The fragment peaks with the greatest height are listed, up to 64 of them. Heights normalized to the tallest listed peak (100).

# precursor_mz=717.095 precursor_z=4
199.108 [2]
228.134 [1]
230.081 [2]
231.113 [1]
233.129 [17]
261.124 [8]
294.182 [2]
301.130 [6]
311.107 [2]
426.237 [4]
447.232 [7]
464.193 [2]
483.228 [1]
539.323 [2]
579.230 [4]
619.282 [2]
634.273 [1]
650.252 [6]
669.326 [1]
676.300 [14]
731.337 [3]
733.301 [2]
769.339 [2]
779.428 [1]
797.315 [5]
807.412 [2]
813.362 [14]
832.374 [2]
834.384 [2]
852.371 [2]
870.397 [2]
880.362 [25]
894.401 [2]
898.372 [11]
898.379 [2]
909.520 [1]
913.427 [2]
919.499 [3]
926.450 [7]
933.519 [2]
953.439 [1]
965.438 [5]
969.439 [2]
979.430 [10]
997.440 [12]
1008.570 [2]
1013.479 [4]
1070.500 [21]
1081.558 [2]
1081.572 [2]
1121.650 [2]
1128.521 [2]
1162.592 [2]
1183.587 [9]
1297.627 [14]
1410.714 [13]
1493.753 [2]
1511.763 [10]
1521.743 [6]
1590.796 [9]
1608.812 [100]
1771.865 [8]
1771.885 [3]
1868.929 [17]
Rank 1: YHYDAFTVPYPTLNLGSLHGGDASNR (prob. 99%)
Molecular formula: C129H185N35O40 | Share of listed intensity explained: 82% | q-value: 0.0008 | Order not shown by the fragments: Y1-H2, D4-A5, F6-T7, G21-D22, A23-R26
Fragment ions:
y4 447.232
y6 619.282
y7 676.300
y8 813.362
y9 926.450
y10 1013.479
y11 1070.500
y12 1183.587
y13 1297.627
y14 1410.714
y15 1511.763
y16 1608.812
y17 1771.865
y18 1868.929
b2 301.130
b3 464.193
b5 650.252
b7 898.372
b8 997.440
y15-H2O 1493.753
y16-H2O 1590.796
b7-H2O 880.362
b8-H2O 979.430
int(PT) 199.108
int(LN) 228.134
int(PY-CO) 233.129
int(PY) 261.124
int(PTLN) 426.237
int(PTLNL) 539.323

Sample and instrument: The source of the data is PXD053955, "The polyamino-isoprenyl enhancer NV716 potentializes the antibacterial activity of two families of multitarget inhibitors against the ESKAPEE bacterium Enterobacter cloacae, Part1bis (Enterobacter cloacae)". Origin (species): Enterobacter cloacae. Experimental condition: strain: ATCC 23355; material: cell lysate; extract: streptavidin enrichment of click-labelled proteins. Proteolysis: trypsin. Measurements were performed with Q Exactive Plus as the instrument. The peak lists were processed by MaxQuant, which moves fragments of known charge to their 1+ m/z.